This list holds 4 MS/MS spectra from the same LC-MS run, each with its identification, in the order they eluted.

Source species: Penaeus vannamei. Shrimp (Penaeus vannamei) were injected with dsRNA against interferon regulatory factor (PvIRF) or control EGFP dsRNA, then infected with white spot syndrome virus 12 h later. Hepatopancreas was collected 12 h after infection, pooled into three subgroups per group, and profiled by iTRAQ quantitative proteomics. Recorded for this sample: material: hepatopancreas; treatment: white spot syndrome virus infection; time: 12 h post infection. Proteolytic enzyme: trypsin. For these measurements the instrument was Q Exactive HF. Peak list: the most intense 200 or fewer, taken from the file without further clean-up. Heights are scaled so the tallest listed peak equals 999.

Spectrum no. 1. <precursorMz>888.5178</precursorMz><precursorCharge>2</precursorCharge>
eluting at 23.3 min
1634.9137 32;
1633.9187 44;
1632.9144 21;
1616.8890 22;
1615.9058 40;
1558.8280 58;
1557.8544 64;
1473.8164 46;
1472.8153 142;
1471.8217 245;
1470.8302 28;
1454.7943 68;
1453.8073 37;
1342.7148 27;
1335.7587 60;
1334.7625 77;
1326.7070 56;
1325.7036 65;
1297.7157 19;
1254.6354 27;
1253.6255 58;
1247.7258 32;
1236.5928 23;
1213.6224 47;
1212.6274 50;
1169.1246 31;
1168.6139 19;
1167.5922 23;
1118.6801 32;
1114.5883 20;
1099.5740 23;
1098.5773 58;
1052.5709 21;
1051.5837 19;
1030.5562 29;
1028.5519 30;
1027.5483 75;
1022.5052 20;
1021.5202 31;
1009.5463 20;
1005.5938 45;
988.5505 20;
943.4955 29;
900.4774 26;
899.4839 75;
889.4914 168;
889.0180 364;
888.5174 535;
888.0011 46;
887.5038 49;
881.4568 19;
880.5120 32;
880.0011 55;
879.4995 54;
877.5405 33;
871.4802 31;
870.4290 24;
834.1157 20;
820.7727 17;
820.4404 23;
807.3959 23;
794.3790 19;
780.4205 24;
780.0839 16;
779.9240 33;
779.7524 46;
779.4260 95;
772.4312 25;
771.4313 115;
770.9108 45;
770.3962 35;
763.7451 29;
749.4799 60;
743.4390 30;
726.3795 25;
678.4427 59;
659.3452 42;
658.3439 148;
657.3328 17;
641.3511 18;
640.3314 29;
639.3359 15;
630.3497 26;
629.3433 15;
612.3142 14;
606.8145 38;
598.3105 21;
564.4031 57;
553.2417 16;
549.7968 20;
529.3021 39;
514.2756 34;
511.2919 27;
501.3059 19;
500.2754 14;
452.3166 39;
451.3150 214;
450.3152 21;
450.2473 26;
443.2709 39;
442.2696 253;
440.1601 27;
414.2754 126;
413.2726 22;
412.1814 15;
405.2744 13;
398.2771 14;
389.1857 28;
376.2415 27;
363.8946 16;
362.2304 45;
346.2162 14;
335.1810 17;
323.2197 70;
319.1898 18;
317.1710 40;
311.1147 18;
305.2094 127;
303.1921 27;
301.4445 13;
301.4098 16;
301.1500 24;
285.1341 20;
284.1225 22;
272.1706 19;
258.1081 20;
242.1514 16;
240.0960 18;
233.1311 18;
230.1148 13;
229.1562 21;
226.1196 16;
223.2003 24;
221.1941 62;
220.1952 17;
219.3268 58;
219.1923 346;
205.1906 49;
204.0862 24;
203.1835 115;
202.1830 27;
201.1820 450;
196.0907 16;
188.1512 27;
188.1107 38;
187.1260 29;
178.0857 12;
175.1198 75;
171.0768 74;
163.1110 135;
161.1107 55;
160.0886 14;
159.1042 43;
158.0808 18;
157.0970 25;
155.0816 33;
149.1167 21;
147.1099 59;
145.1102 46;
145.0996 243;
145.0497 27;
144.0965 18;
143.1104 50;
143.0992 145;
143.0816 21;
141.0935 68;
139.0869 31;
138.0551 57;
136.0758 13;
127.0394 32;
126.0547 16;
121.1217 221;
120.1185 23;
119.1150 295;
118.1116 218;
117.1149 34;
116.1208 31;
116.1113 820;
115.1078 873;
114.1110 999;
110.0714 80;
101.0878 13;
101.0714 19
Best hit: (itraq8)-HSEIQQANLK(itraq8) 99%
Modifications: an iTRAQ 8-plex tag on the N-terminus and an iTRAQ 8-plex tag on K10
Elemental formula: C63[13C]14H130N22[15N]2O23
Explained intensity: 56%
Cleavages seen: 9 of 9
Precursor neutral mass: 1775.021 Da
Order taken from the database: none
Annotation: 101.0714 is imm Q | 110.0714 is imm H | 114.1110 is reporter ion | 115.1078 is reporter ion | 116.1113 is reporter ion | 116.1208 is reporter ion | 117.1149 is reporter ion | 118.1116 is reporter ion | 119.1150 is reporter ion | 120.1185 is reporter ion | 121.1217 is reporter ion | 305.2094 is cleaved tag | 414.2754 is a1 | 442.2696 is b1 | 443.2709 is b1 13C | 450.2473 is b5++ | 451.3150 is y1 | 452.3166 is y1 13C | 501.3059 is a2 | 511.2919 is b2-H2O | 514.2756 is b6++ | 529.3021 is b2 | 549.7968 is b7++ | 564.4031 is y2 | 598.3105 is b8-NH3++ | 606.8145 is b8++ | 630.3497 is a3 | 640.3314 is b3-H2O | 658.3439 is b3 | 659.3452 is b3 13C | 678.4427 is y3 | 749.4799 is y4 | 771.4313 is b4 | 772.4312 is b4 13C | 877.5405 is y5 | 879.4995 is parent-H2O++ | 880.0011 is parent-H2O++ 13C | 888.5174 is parent++ | 889.0180 is parent++ 13C | 899.4839 is b5 | 1005.5938 is y6 | 1009.5463 is b6-H2O | 1027.5483 is b6 | 1028.5519 is b6 13C | 1098.5773 is b7 | 1099.5740 is b7 13C | 1118.6801 is y7 | 1212.6274 is b8 | 1213.6224 is b8 13C | 1247.7258 is y8 | 1297.7157 is a9 | 1325.7036 is b9 | 1326.7070 is b9 13C | 1334.7625 is y9 | 1335.7587 is y9 13C

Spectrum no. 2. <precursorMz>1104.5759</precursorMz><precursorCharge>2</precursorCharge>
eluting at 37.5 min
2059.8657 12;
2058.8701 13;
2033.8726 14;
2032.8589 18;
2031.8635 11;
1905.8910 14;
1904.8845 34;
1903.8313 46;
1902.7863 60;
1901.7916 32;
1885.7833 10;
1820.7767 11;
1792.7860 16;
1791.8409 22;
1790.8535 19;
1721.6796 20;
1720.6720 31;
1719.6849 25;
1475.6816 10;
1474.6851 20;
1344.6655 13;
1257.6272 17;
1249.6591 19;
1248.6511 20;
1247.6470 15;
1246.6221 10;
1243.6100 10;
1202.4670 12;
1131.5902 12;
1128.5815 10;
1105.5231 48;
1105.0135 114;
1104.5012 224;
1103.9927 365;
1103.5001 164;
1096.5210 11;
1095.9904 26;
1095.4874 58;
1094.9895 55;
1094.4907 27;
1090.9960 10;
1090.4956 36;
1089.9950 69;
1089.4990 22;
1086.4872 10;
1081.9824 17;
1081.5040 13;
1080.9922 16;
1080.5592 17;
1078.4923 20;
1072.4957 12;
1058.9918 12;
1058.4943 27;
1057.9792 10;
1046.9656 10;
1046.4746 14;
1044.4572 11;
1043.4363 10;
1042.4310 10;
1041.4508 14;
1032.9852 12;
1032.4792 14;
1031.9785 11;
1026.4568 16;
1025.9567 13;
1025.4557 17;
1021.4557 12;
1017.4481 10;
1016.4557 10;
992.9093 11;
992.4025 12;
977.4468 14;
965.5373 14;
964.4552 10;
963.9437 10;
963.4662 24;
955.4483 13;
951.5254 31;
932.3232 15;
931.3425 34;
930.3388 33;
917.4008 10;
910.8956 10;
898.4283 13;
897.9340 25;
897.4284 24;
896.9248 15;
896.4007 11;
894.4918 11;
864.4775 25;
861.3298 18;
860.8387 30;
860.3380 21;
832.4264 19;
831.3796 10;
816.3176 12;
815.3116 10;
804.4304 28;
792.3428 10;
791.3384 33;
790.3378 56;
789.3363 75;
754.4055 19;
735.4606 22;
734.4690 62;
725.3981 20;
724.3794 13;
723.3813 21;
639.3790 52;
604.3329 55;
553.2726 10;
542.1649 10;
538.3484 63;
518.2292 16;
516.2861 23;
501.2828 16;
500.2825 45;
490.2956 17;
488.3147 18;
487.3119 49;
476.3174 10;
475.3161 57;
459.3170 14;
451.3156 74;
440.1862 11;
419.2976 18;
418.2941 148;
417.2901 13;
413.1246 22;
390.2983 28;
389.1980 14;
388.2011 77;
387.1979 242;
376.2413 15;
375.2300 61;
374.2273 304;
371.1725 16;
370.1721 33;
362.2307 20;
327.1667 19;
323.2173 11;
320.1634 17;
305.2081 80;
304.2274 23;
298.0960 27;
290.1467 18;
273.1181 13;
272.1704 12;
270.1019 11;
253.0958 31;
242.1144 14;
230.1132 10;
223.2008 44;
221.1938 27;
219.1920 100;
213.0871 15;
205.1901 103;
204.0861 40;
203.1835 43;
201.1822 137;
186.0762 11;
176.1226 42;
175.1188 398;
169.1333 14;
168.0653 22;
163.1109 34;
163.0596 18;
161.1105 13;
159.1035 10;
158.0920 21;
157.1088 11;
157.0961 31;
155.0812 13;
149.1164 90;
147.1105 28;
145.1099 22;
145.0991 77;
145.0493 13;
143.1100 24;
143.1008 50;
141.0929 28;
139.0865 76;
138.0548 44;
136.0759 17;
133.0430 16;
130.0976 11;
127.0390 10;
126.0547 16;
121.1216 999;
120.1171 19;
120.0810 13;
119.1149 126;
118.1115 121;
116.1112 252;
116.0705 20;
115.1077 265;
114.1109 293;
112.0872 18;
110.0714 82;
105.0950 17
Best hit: (itraq8)-LGPYETYEGC(cam)PVSK(itraq8) 90%
Modifications: an iTRAQ 8-plex tag on the N-terminus, carbamidomethylation on C10 and an iTRAQ 8-plex tag on K14
Elemental formula: C85[13C]14H154N22[15N]2O30S
Explained intensity: 32%
Cleavages seen: 10 of 13
Precursor neutral mass: 2207.137 Da
Order taken from the database: P3-E5, P11-V12
Annotation: 114.1109 is reporter ion | 115.1077 is reporter ion | 116.1112 is reporter ion | 118.1115 is reporter ion | 119.1149 is reporter ion | 120.1171 is reporter ion | 121.1216 is reporter ion | 133.0430 is imm C(cam) | 136.0759 is imm Y | 390.2983 is a1 | 418.2941 is b1 | 419.2976 is b1 13C | 451.3156 is y1 | 475.3161 is b2 | 476.3174 is b2 13C | 538.3484 is y2 | 734.4690 is y4 | 864.4775 is b5 | 894.4918 is y5 | 951.5254 is y6 | 965.5373 is b6 | 1080.5592 is y7 | 1128.5815 is b7 | 1243.6100 is y8 | 1257.6272 is b8 | 1344.6655 is y9 | 1474.6851 is b10 | 1475.6816 is b10 13C | 1790.8535 is y13

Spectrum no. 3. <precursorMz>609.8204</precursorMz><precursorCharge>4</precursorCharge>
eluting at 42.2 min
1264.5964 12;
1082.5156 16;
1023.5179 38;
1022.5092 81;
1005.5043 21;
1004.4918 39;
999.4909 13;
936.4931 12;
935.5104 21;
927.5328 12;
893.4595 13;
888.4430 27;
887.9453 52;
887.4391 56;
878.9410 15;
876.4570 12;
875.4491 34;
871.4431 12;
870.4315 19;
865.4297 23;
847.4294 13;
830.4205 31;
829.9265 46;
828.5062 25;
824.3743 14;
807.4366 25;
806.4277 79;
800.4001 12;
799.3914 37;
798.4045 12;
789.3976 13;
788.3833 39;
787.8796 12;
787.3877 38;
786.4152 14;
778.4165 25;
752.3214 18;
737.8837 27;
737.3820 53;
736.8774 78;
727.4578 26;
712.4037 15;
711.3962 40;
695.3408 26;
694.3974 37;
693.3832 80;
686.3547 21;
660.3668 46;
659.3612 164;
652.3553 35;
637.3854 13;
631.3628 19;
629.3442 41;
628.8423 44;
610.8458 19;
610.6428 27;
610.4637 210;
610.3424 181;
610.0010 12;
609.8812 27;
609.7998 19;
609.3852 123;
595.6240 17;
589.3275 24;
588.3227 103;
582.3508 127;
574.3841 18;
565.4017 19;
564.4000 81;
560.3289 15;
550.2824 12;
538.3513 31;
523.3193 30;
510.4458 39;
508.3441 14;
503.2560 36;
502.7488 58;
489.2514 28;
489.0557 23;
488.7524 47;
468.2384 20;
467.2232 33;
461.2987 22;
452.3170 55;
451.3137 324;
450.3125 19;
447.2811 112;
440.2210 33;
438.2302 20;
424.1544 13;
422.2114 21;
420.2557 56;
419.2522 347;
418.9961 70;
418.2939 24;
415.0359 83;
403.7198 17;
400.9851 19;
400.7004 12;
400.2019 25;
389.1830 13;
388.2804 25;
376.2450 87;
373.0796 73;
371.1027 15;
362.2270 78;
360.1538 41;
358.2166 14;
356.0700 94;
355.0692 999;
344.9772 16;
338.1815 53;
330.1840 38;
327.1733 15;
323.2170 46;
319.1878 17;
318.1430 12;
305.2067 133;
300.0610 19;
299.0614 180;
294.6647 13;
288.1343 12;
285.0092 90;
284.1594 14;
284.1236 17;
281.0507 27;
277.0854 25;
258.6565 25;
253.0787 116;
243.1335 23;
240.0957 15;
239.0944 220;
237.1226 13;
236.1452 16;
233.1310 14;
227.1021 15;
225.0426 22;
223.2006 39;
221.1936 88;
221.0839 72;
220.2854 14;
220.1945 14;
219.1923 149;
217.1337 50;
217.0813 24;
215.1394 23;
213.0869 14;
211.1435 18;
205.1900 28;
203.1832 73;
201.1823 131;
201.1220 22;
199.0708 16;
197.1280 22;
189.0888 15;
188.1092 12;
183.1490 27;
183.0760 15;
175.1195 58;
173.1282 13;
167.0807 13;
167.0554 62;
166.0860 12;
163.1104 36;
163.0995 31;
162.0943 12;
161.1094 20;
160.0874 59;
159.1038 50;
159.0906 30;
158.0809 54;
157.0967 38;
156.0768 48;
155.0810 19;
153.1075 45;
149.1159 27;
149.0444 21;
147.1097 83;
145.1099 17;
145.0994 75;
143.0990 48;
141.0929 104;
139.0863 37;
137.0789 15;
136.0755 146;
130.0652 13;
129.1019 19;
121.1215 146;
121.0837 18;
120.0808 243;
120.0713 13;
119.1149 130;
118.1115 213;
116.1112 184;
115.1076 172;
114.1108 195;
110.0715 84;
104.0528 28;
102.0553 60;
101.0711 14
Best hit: (itraq8)-NPFDSVTDK(itraq8)ELDEYR 90%
Modifications: an iTRAQ 8-plex tag on the N-terminus and an iTRAQ 8-plex tag on K9
Elemental formula: C93[13C]14H166N26[15N]2O36
Explained intensity: 22%
Cleavages seen: 12 of 14
Precursor neutral mass: 2435.252 Da
Order taken from the database: P2-F3, L11-D12
Annotation: 102.0553 is imm E | 114.1108 is reporter ion | 115.1076 is reporter ion | 116.1112 is reporter ion | 118.1115 is reporter ion | 119.1149 is reporter ion | 121.1215 is reporter ion | 136.0755 is imm Y | 137.0789 is imm Y 13C | 175.1195 is y1 | 338.1815 is y2 | 419.2522 is b1 | 420.2557 is b1 13C | 467.2232 is y3 | 628.8423 is y7++ | 629.3442 is y7++ 13C | 686.3547 is y8++ | 695.3408 is y5 | 736.8774 is y9++ | 737.3820 is y9++ 13C | 737.8837 is y9++ 13C2 | 786.4152 is y10++ | 824.3743 is y6 | 829.9265 is y11++ | 847.4294 is b5-H2O | 865.4297 is b5 | 887.4391 is y12++ | 887.9453 is y12++ 13C | 888.4430 is y12++ 13C2
Probable second peptide in the scan: (itraq8)-AFEM(ox)AETYIK(itraq8) (3+, m/z 609.67): 451.3137 is y1 | 523.3193 is b2 | 564.4000 is y2 | 652.3553 is b3 | 799.3914 is b4 | 828.5062 is y4 | 870.4315 is b5

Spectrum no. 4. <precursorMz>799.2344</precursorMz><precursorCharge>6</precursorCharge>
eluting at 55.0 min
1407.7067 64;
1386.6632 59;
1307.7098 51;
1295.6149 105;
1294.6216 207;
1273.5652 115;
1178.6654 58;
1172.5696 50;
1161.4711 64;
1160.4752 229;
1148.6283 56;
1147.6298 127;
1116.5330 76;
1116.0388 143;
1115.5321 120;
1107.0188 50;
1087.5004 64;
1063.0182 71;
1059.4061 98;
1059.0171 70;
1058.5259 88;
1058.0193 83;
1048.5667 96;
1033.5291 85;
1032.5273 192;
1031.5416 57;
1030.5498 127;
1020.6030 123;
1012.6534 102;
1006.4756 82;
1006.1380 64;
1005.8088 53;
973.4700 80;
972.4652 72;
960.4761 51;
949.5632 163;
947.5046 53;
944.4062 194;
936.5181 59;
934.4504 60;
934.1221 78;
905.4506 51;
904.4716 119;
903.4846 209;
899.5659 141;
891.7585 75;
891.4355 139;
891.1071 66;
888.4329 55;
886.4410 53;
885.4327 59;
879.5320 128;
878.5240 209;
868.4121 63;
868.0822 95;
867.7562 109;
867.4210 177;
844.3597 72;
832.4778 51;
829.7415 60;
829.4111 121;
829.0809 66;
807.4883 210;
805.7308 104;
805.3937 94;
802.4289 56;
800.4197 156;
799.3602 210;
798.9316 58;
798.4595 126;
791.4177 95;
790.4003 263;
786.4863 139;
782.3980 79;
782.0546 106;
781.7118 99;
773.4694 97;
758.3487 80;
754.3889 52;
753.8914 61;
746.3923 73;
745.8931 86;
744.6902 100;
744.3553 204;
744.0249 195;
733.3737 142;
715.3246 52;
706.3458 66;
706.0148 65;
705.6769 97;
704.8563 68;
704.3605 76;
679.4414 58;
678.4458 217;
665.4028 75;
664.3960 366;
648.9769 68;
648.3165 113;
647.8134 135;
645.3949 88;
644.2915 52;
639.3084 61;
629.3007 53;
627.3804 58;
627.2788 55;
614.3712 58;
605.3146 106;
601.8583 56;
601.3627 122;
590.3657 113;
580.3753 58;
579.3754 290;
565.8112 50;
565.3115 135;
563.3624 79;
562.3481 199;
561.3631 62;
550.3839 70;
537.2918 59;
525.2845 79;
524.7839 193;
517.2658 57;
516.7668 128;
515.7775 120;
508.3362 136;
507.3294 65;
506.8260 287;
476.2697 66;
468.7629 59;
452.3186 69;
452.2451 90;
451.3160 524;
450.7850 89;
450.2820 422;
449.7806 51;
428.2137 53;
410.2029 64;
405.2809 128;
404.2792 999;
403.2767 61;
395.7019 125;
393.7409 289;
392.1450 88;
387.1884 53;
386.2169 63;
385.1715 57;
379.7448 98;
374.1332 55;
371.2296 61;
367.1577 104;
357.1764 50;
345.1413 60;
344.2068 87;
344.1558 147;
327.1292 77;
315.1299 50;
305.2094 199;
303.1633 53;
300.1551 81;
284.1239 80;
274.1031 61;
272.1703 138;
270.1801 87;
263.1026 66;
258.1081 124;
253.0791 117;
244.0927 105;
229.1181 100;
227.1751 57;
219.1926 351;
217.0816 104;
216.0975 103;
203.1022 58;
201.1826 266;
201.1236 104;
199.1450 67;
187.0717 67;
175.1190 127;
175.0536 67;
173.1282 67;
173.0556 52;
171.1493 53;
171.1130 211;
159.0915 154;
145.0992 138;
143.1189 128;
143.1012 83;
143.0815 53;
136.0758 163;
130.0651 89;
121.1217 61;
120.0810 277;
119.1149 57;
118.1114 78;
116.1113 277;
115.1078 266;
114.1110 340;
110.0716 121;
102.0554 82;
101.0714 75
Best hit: (itraq8)-GNEQGLEFDLVVAVTDGAADAALDGLHENTEFNHYGAHGK(itraq8) 90%
Modifications: an iTRAQ 8-plex tag on the N-terminus and an iTRAQ 8-plex tag on K40
Elemental formula: C195[13C]14H317N57[15N]2O70
Explained intensity: 34%
Cleavages seen: 23 of 39
Precursor neutral mass: 4789.363 Da
Order taken from the database: G1-N2, F8-D9, V11-V14, T15-A18, G25-L26, H27-N33, G36-A37
Annotation: 101.0714 is imm Q | 102.0554 is imm E | 110.0716 is imm H | 114.1110 is reporter ion | 115.1078 is reporter ion | 116.1113 is reporter ion | 118.1114 is reporter ion | 119.1149 is reporter ion | 121.1217 is reporter ion | 136.0758 is imm Y | 244.0927 is int. DGA | 258.1081 is int. AAD | 270.1801 is int. VVA | 274.1031 is int. TDG | 300.1551 is int. GLE | 315.1299 is int. EQG | 327.1292 is int. ENT-H2O | 345.1413 is int. ENT | 357.1764 is int. ALDG | 371.2296 is int. VAVT | 374.1332 is int. EFD-H2O | 387.1884 is int. AVTD | 392.1450 is int. EFD | 428.2137 is int. EQGL | 451.3160 is y1 | 452.3186 is y1 13C | 468.7629 is y6++ | 476.2697 is b2 | 508.3362 is y2 | 537.2918 is y7++ | 605.3146 is b3 | 645.3949 is y3 | 648.9769 is y14+++ | 705.6769 is y16+++ | 706.0148 is y16+++ 13C | 706.3458 is y16+++ 13C2 | 733.3737 is b4 | 744.0249 is y17+++ | 744.3553 is y17+++ 13C | 744.6902 is y17+++ 13C2 | 773.4694 is y5 | 781.7118 is y18+++ | 790.4003 is b5 | 805.3937 is y19+++ | 805.7308 is y19+++ 13C | 829.0809 is y20+++ | 829.4111 is y20+++ 13C | 829.7415 is y20+++ 13C2 | 867.4210 is y21+++ | 867.7562 is y21+++ 13C | 891.1071 is y22+++ | 891.4355 is y22+++ 13C | 903.4846 is b6 | 936.5181 is y6 | 1005.8088 is y26+++ | 1006.1380 is y26+++ 13C | 1006.4756 is y26+++ 13C2 | 1032.5273 is b7 | 1033.5291 is b7 13C | 1058.0193 is y16++ | 1058.5259 is y16++ 13C | 1107.0188 is y17-NH3++ | 1115.5321 is y17++ | 1116.0388 is y17++ 13C | 1116.5330 is y17++ 13C2 | 1294.6216 is b9 | 1295.6149 is b9 13C | 1407.7067 is b10